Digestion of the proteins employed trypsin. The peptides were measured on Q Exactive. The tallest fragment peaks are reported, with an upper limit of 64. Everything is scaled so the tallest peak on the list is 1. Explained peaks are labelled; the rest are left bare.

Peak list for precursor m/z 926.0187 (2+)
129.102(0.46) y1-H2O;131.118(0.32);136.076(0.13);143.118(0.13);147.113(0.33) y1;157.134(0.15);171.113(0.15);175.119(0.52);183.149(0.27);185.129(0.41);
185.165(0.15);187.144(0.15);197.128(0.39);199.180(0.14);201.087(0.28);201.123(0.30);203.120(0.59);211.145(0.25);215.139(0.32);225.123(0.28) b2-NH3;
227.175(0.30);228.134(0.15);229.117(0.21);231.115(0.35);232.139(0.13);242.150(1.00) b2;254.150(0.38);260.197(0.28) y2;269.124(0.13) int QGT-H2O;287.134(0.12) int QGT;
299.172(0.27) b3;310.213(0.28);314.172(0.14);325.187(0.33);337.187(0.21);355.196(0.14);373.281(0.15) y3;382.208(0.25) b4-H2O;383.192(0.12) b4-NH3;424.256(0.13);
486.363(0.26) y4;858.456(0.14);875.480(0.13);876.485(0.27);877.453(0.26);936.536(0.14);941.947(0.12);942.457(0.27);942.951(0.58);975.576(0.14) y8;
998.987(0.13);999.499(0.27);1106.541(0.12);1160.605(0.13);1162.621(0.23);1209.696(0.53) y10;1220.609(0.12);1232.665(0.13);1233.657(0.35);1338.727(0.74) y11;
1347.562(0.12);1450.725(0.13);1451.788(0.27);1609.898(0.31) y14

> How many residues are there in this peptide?
The peptide has 16 residues.

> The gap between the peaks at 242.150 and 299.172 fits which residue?
The interval measures 57.022 and matches glycine (G), residue mass 57.021.

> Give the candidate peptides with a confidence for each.
LQGTIESFDQFVILLK - 0.99